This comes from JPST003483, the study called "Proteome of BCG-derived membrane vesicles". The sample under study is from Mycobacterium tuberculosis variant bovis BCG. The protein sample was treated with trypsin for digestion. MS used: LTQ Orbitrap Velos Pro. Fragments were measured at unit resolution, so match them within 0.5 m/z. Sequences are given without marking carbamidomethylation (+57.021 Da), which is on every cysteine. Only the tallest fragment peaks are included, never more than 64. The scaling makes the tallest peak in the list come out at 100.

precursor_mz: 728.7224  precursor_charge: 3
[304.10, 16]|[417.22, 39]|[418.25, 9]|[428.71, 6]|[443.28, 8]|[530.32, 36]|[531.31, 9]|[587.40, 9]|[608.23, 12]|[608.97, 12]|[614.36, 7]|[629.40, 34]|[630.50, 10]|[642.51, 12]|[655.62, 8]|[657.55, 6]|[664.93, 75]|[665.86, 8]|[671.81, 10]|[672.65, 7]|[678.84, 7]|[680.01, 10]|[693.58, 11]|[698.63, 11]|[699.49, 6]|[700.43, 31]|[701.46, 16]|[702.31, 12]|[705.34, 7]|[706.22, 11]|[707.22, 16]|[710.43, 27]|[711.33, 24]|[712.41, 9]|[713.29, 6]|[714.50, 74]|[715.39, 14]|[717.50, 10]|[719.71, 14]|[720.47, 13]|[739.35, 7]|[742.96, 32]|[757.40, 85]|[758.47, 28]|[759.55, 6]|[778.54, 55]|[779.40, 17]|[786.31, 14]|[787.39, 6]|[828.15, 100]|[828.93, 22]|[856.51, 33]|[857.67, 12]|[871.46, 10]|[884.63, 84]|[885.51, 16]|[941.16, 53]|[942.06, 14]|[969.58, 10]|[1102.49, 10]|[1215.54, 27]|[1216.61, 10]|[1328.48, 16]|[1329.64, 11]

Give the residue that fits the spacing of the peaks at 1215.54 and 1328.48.
It works out to 112.94, which fits leucine or isoleucine (L/I) (residue mass 113.08).

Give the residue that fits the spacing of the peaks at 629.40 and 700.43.
The spacing of 71.03 matches alanine (A), whose residue mass is 71.04.

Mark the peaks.
304.10 y2
417.22 y3
530.32 y4
629.40 y5
700.43 y6
757.40 y7
856.51 y8
428.71 y8++
969.58 y9
871.46 y16++
443.28 b5
786.31 b8
1102.49 b11
1215.54 b12
608.23 b12++
1328.48 b13
664.93 b13++
714.50 b14++
742.96 b15++
778.54 b16++
828.15 b17++
884.63 b18++
941.16 b19++
739.35 y7-H2O
705.34 b14-H2O++
418.25 y3 M+1
531.31 y4 M+1
630.50 y5 M+1
701.46 y6 M+1
758.47 y7 M+1
787.39 b8 M+1
857.67 y8 M+1
1216.61 b12 M+1
1329.64 b13 M+1

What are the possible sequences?
AGQGETELSNDLLVGAVLLER, very strong, 99%

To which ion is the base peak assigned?
m/z 828.15 is due to b17++, that is, the first 17 residues (AGQGETELSNDLLVGAV), charge 2+.

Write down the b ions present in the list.
b5, b8, b11, b12, b13, b14, b15, b16, b17, b18 and b19.